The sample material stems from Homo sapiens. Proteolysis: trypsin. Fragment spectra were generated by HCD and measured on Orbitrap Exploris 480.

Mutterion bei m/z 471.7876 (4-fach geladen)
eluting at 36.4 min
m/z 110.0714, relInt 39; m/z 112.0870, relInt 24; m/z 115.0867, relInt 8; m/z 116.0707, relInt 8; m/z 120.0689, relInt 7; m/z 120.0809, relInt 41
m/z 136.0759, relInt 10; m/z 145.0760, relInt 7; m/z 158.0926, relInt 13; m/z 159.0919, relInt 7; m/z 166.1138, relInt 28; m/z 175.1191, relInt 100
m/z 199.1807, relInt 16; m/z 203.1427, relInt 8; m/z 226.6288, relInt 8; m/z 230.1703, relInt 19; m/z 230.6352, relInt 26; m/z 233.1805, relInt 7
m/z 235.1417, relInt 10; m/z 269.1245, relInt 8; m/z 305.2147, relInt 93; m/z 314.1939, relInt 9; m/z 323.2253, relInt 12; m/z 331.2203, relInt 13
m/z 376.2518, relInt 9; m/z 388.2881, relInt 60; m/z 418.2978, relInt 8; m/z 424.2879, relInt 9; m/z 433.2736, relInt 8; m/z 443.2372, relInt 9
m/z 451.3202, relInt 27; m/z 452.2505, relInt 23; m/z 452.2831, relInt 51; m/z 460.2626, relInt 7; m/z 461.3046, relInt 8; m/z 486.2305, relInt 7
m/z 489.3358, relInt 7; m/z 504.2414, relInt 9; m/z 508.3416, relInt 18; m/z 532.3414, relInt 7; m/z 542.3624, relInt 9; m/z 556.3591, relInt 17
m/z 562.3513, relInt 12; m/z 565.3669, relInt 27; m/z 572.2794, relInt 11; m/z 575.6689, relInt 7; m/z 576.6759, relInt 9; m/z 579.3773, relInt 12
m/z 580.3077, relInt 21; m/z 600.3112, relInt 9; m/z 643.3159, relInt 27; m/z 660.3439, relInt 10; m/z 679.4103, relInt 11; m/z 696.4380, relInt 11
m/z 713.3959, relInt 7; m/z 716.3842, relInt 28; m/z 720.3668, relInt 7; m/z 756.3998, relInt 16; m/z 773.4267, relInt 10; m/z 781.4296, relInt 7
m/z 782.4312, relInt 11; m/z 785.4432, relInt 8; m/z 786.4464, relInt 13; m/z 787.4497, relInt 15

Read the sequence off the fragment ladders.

Neutral mass 1883.121 Da (precursor m/z 471.7876, 4+).

y ions read from the C-terminal end; the starting point is water plus a proton (19.018):
y1 175.1191: +156.1013 = R
y2 331.2203: +156.1012 = R
y3 460.2626: +129.0423 = E
y5 660.3439: +200.0813 = tentatively A + E, or C + P, order unknown
y6 773.4267: +113.0828 = L/I
Going from the last y ion to the whole peptide (MH+): 1110.70 = residues not identified by this step

Beginning at a proton (1.007), read the b ions from the N-terminus:
b1 452.2831: +451.2758 = F with the terminal +304.21
b2 565.3669: +113.0838 = L/I
b3 679.4103: +114.0434 = N

Joining the ladders at b 679.4103 and y 773.4267: 432.30 = K(+304.21)

That gives (tmtpro)-FLNK(tmtpro)L[gap 200.0813]ERR; these steps do not settle the rest. L stands for leucine or isoleucine, which have the same mass.

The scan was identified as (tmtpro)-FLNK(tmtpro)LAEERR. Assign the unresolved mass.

The gap of 200.0813 is AE, calculated 200.080.
Calculated mass 1883.124 Da; observed 1883.121 Da.

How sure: near certain, 99%
Identified fragments:
R-NH3 immonium	112.09
F immonium	120.08
y1-NH3	158.09
y2²⁺	166.11
y1	175.12
y3²⁺	230.64
whole tag	305.21
y2-NH3	314.19
y2	331.22
a1	424.29
y3-NH3	443.24
b1	452.28
y3	460.26
AEER internal	486.23
b4²⁺	556.36
b2	565.37
y4-NH3	572.28
y5-NH3	643.32
y5	660.34
b3	679.41
y6-NH3	756.40
y6	773.43